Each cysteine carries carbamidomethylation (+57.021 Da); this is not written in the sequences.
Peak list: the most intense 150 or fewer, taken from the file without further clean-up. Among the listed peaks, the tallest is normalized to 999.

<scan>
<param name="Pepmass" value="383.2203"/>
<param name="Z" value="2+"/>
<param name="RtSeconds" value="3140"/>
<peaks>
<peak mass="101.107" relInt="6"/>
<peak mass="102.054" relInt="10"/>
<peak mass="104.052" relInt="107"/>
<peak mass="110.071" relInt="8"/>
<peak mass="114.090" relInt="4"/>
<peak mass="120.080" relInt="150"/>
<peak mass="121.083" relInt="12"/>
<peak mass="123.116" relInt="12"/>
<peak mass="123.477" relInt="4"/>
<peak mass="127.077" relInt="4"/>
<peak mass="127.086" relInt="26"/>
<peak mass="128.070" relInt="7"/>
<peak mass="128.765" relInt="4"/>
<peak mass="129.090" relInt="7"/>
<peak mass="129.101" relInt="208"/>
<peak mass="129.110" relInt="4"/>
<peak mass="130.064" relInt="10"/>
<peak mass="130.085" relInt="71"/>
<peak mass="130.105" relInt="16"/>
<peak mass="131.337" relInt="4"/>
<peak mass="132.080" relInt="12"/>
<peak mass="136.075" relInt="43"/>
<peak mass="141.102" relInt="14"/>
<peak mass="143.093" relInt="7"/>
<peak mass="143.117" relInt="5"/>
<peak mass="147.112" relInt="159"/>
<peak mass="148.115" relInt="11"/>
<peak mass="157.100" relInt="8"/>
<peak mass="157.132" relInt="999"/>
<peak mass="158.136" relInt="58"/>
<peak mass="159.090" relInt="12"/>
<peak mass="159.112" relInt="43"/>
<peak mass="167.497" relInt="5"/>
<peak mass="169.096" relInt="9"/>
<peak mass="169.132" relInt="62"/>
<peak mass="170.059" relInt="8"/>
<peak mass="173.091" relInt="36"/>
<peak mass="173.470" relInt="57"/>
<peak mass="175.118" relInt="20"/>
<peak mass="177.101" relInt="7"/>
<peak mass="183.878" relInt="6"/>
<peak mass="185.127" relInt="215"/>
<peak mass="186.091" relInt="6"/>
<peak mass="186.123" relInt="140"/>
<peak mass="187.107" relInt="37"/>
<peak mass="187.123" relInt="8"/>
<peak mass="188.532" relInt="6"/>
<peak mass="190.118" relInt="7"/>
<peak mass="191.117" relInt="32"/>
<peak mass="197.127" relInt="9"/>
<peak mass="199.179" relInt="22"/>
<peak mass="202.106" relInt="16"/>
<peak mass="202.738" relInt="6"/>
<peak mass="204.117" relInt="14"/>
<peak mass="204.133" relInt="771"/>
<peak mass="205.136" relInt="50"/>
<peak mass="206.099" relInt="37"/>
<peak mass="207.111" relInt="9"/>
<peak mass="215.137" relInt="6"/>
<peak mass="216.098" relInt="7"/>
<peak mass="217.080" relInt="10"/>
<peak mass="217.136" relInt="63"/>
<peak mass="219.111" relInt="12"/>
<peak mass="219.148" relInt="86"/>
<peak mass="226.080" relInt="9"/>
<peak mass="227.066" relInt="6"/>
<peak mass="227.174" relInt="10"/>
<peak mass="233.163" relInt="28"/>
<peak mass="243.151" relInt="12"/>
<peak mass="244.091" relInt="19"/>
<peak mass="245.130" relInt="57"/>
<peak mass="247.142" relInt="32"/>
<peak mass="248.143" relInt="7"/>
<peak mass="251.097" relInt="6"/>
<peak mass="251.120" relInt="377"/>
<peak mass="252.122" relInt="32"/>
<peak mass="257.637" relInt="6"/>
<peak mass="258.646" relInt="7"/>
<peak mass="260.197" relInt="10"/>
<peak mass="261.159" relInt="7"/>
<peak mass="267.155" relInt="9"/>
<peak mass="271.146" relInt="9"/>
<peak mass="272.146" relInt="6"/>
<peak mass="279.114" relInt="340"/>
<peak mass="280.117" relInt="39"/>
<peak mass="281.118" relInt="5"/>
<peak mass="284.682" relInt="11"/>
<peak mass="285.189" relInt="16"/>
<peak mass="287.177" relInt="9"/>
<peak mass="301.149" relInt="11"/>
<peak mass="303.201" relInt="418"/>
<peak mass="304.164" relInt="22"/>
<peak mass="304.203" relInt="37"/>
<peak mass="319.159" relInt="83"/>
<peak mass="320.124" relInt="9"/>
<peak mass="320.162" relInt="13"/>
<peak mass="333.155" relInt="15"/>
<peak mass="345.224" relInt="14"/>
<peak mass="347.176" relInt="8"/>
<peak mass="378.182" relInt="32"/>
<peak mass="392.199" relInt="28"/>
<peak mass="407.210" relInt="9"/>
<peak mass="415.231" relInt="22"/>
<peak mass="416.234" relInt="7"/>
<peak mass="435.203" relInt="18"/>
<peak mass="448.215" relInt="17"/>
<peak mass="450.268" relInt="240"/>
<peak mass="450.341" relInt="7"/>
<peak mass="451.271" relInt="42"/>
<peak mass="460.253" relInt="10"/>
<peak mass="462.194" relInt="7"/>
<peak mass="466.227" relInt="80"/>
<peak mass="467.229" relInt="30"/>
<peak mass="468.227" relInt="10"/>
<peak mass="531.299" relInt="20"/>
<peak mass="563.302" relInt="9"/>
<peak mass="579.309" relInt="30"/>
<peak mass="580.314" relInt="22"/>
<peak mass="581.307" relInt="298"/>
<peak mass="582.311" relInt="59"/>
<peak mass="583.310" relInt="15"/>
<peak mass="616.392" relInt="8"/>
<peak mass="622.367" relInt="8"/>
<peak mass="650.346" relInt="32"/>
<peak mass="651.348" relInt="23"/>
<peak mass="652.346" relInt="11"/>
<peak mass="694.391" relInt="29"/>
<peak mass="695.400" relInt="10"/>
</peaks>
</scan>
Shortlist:
  ALMFVGK [secure]
Monoisotopic mass: 764.4255 Da | Intensity explained: 80% | Cleavages seen: 6 of 6 | Precursor neutral mass: 764.426 Da
Fragment ions:
* 157.132 = a2
* 204.133 = y2
* 303.201 = y3
* 251.120 = int. MF-CO
* 279.114 = int. MF
* 581.307 = y5
* 450.268 = y4
* 185.127 = b2
* 129.101 = y1-H2O
* 147.112 = y1
* 120.080 = immonium F
* 186.123 = y2-H2O
* 104.052 = immonium M
* 219.148 = int. FV-CO
* 130.085 = y1-NH3
* 217.136 = int. LM-CO
* 582.311 = y5 M+1
* 158.136 = a2 M+1
* 245.130 = int. LM
* 205.136 = y2 M+1
* 451.271 = y4 M+1
* 280.117 = int. MF M+1
* 304.203 = y3 M+1
* 187.107 = y2-NH3
* 252.122 = int. MF-CO M+1
* 247.142 = int. FV
* 378.182 = int. MFV
* 694.391 = y6
* 392.199 = int. LMF
* 304.164 = int. FVG
* 435.203 = int. MFVG
* 285.189 = y3-H2O
* 583.310 = y5 M+2
* 121.083 = immonium F M+1
* 148.115 = y1 M+1
* 695.400 = y6 M+1
* 248.143 = int. FV M+1
* 101.107 = immonium K
* 281.118 = int. MF M+2
Likely co-fragmented peptide: LAIFDGK [z=2] - y3 319.159, y4 466.227, y5 579.309, y6 650.346

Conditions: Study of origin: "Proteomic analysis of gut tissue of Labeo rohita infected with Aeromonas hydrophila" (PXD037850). Sample from Labeo rohita. For digestion, trypsin was used. Acquisition details: instrument Orbitrap Fusion, fragmentation HCD.